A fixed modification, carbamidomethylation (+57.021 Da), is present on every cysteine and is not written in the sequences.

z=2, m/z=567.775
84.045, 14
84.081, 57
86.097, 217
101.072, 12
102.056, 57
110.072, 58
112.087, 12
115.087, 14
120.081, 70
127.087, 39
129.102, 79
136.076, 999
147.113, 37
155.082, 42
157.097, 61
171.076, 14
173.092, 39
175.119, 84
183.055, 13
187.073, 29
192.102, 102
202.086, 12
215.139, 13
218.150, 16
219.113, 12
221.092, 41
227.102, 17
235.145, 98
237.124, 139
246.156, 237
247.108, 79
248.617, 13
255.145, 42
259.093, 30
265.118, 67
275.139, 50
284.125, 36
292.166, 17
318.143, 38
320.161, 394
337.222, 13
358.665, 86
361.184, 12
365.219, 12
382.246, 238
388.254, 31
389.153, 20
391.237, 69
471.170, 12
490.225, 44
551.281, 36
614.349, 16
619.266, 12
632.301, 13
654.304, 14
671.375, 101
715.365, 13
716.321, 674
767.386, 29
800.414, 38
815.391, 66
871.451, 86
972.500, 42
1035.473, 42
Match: VGYVPEEDAR - 99%
Formula: C49H75N13O18
Calculated mass: 1133.5353 Da
Intensity explained: 59%
Protein match: DNA (cytosine-5-)-methyltransferase (Pden_2061, A1B3Q9)
Position in protein: 147-156
Measured neutral mass: 1133.535 Da
Order not shown by the fragments: none
Matched peaks: y1 +R (175.119); y2 +A (246.156); y3 +D (361.184); y4 +E (490.225); y5 +E (619.266); y6 +P (716.321); y6 2+ (358.665); y7 +V (815.391); y9 +GY (1035.473); b2 +VG (157.097); b3 +Y (320.161); a2 (129.102); a3 (292.166); int(DA) (187.073); int(GY) (221.092); int(PE) (227.102); int(EE) (259.093); int(PEED) (471.170); immonium E-H2O (84.045); immonium E (102.056); immonium R-NH3 (112.087); immonium Y (136.076)
Another precursor seems to contribute: YTAEGPEGLAK [z=2] - y1 (147.113); y2 (218.150); b2 (265.118); y4 (388.254); y6 (614.349); y7 (671.375); y8 (800.414); y9 (871.451); y10 (972.500)

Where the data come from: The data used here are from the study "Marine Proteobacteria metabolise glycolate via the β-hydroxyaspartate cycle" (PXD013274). The sample material stems from Paracoccus denitrificans PD1222. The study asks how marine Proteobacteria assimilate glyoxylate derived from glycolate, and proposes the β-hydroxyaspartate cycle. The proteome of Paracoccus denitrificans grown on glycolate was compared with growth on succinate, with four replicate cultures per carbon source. Conditions of this sample: strain: PD1222; material: cells; time: mid-exponential phase; extract: SDS lysate, tryptic peptides (SP3). The proteins underwent trypsin digestion. Run on Q Exactive.